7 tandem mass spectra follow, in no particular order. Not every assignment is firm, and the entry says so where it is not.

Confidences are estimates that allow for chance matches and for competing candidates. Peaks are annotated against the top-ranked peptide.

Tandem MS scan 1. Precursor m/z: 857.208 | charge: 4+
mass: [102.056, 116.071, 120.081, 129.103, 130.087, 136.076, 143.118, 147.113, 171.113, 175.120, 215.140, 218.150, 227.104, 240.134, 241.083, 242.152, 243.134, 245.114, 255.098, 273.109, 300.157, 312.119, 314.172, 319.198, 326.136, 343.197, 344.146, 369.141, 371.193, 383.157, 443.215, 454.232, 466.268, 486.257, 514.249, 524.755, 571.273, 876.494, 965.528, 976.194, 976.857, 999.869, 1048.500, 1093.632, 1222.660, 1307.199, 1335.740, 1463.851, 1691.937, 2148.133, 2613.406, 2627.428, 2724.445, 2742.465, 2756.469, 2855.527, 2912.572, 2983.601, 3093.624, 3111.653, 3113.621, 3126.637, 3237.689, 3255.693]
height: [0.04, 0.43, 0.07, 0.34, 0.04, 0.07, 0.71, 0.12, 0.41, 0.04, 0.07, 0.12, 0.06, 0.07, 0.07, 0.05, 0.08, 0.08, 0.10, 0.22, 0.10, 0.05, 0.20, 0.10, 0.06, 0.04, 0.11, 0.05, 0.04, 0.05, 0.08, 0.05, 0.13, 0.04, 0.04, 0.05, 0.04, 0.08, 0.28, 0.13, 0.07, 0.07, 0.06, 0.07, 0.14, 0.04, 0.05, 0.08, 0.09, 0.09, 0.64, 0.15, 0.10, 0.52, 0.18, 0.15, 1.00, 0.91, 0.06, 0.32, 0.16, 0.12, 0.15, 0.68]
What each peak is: 147.113 y1 | 218.150 y2 | 319.198 y3 | 466.268 y4 | 965.528 y9 | 1093.632 y10 | 1222.660 y11 | 1335.740 y12 | 1463.851 y13 | 1691.937 y15 | 2613.406 y23 | 1307.199 y23^2 | 2742.465 y24 | 2855.527 y25 | 2912.572 y26 | 2983.601 y27 | 3255.693 y29 | 171.113 b2 | 314.172 b3 | 443.215 b4 | 514.249 b5 | 571.273 b6 | 129.103 y1-H2O | 130.087 y1-NH3 | 2724.445 y24-H2O | 3237.689 y29-H2O | 143.118 a2 | 486.257 a5 | 215.140 internal-VE[Methyl]-CO | 227.104 internal-EP | 242.152 internal-AGI | 243.134 internal-VE[Methyl] | 245.114 internal-E[Methyl]E-CO | 255.098 internal-E[Methyl]E-H2O | 273.109 internal-E[Methyl]E | 300.157 internal-GIE | 326.136 internal-E[Methyl]EA-H2O | 344.146 internal-E[Methyl]EA | 371.193 internal-EAGI | 102.056 immonium E | 120.081 immonium F
Candidate: AVE[Methyl]EAGIEPVDRPEIDVEKIEKGESLIFTAK (moderate, 65%) / AVEE[Methyl]AGIEPVDRPEIDVEKIEKGESLIFTAK (very weak, 25%)

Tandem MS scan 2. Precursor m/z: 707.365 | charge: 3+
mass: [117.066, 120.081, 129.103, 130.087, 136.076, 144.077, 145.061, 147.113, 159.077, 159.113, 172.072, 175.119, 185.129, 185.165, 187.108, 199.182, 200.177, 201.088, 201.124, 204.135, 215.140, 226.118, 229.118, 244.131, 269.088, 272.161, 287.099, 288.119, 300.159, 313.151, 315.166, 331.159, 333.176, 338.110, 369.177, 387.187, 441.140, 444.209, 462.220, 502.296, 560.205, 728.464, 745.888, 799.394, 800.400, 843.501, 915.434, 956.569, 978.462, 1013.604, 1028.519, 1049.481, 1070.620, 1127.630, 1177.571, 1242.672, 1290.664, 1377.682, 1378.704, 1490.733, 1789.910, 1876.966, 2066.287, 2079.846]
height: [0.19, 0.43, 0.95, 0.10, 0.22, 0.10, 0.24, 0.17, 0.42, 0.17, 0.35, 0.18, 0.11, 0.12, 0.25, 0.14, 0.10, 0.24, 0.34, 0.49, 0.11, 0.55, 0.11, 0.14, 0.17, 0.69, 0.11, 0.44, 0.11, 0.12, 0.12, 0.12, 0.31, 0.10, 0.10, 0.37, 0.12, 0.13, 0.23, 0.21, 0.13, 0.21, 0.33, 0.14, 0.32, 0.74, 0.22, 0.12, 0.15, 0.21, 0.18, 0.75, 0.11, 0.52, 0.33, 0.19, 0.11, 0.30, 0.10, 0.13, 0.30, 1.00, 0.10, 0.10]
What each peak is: 147.113 y1 | 204.135 y2 | 333.176 y3 | 462.220 y4 | 978.462 y8 | 1049.481 y9 | 1177.571 y10 | 1290.664 y11 | 1377.682 y12 | 745.888 y13^2 | 1789.910 y16 | 1876.966 y17 | 145.061 b2 | 244.131 b3 | 331.159 b4 | 129.103 y1-H2O | 130.087 y1-NH3 | 187.108 y2-NH3 | 315.166 y3-H2O | 444.209 y4-H2O | 226.118 b3-H2O | 313.151 b4-H2O | 117.066 a2 | 288.119 internal-SAE | 387.187 internal-VSAE
Candidate: GSVSAEVISLKAE[Methyl]EMIEEGK (weak, 45%) / GSVSAEVISLKAEE[Methyl]MIEEGK (weak, 45%)

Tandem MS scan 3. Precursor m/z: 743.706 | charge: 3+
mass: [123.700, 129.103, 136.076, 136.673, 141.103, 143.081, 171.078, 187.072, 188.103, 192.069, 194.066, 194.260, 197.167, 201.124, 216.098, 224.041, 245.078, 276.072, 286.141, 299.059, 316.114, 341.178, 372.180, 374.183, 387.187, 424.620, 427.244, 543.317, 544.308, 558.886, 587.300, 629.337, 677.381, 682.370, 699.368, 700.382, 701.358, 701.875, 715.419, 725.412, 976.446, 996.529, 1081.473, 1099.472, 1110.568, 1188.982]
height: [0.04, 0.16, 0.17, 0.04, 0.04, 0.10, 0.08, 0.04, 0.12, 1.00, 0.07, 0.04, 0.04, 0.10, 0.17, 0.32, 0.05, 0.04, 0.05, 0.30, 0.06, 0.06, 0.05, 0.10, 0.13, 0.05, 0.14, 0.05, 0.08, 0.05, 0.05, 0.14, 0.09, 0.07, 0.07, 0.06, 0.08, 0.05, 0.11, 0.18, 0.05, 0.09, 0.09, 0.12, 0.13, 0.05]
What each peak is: 427.244 y3 | 677.381 y5 | 996.529 y8 | 1110.568 y9 | 701.358 y11^2 | 216.098 b2 | 188.103 a2 | 136.076 immonium Y
Candidate: NTDEALLAYQNGYVHLHTR[Methyl] (weak, 40%)

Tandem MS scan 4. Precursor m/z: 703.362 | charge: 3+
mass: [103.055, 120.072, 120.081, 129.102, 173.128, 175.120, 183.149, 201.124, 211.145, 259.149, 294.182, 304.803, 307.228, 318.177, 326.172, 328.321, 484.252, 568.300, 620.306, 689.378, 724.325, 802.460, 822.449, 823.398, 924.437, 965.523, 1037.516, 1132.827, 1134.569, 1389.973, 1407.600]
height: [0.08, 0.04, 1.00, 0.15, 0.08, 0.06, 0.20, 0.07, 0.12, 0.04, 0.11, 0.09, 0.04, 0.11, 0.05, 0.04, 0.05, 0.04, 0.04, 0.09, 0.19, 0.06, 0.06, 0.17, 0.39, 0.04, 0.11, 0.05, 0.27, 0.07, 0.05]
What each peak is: 175.120 y1 | 318.177 y2 | 724.325 y5 | 823.398 y6 | 924.437 y7 | 1037.516 y8 | 1134.569 y9 | 173.128 internal-TV-CO | 183.149 internal-PL-CO | 201.124 internal-TV | 211.145 internal-PL | 326.172 internal-PLD | 620.306 internal-PLDFF | 120.081 immonium F
Candidate: EPKPLDFFPLTVNYEE[Methyl]R (very weak, 35%)

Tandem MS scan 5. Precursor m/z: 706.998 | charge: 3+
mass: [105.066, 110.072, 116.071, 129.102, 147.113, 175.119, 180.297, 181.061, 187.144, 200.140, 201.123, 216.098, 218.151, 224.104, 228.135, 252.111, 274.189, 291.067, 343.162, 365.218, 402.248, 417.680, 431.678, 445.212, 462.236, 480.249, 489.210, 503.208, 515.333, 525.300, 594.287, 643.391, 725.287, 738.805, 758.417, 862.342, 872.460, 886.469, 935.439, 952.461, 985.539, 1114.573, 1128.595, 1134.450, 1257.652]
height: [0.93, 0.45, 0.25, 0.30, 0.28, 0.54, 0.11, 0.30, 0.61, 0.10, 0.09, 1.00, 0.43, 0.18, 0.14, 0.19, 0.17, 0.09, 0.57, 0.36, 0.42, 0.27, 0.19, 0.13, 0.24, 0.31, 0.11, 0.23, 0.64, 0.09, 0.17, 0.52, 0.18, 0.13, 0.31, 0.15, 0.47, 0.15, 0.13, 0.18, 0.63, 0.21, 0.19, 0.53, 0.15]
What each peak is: 175.119 y1 | 274.189 y2 | 402.248 y3 | 515.333 y4 | 643.391 y5 | 758.417 y6 | 872.460 y7 | 985.539 y8 | 1257.652 y10 | 952.461 y15^2 | 216.098 b2 | 725.287 b6 | 862.342 b7 | 431.678 b7^2 | 503.208 b8^2 | 1134.450 b9 | 738.805 b12^2 | 200.140 internal-LN-CO | 228.135 internal-LN | 252.111 internal-HN | 343.162 internal-LND | 110.072 immonium H
Candidate: SQEEHNHE[Methyl]ELNDQLQVR (moderate, 75%) / SQEEHNHEE[Methyl]LNDQLQVR (very weak, 10%)

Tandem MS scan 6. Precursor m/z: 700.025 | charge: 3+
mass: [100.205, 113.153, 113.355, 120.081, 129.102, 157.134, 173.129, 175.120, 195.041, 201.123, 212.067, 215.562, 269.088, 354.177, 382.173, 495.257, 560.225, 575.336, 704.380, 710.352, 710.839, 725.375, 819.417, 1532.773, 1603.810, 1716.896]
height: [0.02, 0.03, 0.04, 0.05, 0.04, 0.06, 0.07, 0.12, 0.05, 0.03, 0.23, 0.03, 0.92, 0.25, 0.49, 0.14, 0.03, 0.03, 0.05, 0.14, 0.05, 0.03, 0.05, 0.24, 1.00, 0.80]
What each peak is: 175.120 y1 | 575.336 y5 | 704.380 y6 | 710.352 y12^2 | 1532.773 y13 | 1603.810 y14 | 1716.896 y15 | 212.067 b2 | 269.088 b3 | 382.173 b4 | 495.257 b5 | 195.041 b2-NH3 | 354.177 a4 | 173.129 internal-LS-CO | 201.123 internal-LS
Candidate: N[Ammonia-loss]NGLIALSLREDDELMGVR (very weak, 35%) / NN[Ammonia-loss]GLIALSLREDDELMGVR (very weak, 35%)

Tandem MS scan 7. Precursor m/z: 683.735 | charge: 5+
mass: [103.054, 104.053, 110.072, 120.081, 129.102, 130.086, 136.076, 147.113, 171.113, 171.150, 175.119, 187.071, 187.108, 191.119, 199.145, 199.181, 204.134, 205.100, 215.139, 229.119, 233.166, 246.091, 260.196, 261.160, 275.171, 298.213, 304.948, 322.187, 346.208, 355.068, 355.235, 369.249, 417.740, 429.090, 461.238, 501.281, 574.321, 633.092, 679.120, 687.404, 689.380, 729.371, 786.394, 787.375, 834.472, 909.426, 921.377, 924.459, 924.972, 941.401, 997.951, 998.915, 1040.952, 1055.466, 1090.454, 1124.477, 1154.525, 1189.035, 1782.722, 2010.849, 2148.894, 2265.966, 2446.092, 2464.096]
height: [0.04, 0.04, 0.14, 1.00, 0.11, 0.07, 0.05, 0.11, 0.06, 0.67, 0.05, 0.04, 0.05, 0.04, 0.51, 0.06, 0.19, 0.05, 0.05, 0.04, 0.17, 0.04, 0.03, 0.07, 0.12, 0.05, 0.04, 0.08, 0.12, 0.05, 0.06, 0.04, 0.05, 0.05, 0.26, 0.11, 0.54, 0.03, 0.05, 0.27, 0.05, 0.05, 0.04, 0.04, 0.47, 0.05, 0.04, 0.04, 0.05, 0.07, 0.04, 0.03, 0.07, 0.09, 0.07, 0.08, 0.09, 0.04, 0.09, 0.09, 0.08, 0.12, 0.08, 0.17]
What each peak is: 147.113 y1 | 204.134 y2 | 275.171 y3 | 346.208 y4 | 461.238 y5 | 574.321 y6 | 687.404 y7 | 834.472 y8 | 417.740 y8^2 | 199.145 b2 | 298.213 b3 | 355.235 b4 | 909.426 b17^2 | 1154.525 b21^2 | 129.102 y1-H2O | 130.086 y1-NH3 | 187.108 y2-NH3 | 1189.035 b22-H2O^2 | 2464.096 b23-H2O | 171.150 a2 | 171.113 internal-GL | 187.071 internal-DA | 229.119 internal-DL | 233.166 internal-FL-CO | 261.160 internal-FL | 369.249 internal-VVGL | 110.072 immonium H | 120.081 immonium F | 136.076 immonium Y
Candidate: VVVGLGW[Trp->Kynurenin]DTNKYDGGHDFDLDSSVFLLDAAGK (very weak, 30%)

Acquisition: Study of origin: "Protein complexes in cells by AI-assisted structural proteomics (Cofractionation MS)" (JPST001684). Derived from Bacillus subtilis subsp. subtilis str. 168. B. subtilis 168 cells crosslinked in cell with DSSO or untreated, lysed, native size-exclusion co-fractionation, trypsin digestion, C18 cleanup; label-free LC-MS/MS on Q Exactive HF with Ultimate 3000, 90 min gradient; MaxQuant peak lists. Proteolytic enzyme: trypsin.